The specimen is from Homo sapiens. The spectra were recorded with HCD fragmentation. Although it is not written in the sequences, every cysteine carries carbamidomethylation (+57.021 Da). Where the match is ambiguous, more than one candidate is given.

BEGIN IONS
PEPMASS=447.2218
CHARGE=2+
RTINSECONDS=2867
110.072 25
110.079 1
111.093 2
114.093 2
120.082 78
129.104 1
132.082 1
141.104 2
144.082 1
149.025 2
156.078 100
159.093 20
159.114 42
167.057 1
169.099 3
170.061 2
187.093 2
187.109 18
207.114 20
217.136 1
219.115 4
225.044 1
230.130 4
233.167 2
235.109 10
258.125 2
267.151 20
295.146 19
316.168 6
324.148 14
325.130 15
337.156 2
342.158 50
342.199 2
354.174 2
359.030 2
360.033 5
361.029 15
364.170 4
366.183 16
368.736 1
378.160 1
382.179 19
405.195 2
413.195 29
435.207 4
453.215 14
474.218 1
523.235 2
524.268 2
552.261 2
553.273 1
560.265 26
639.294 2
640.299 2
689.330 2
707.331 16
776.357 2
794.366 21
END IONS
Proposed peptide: VSFFAWH [confident]
Modifications: none
Formula: C46H56N10O9
Mass error: +6.6 ppm
Intensity explained: 88%
Bonds covered: 6 of 6
From protein: C-type lectin domain family 11 member A (CLEC11A, Q9Y240)
Protein positions: 259-265
Organism: Homo sapiens
Fragment ions: 156.078 = y1, 342.158 = y2, 413.195 = y3, 560.265 = y4, 707.331 = y5, 354.174 = y5++, 794.366 = y6, 187.109 = b2, 324.148 = y2-H2O, 776.357 = y6-H2O, 169.099 = b2-H2O, 316.168 = b3-H2O, 159.114 = a2, 207.114 = internal-SF-CO, 219.115 = internal-FA, 230.130 = internal-AW-CO, 235.109 = internal-SF, 258.125 = internal-AW, 267.151 = internal-FF-CO, 295.146 = internal-FF, 364.170 = internal-SFF-H2O, 366.183 = internal-FFA, 382.179 = internal-SFF, 405.195 = internal-FAW, 453.215 = internal-SFFA, 552.261 = internal-FFAW, 110.072 = imm. H, 120.082 = imm. F, 159.093 = imm. W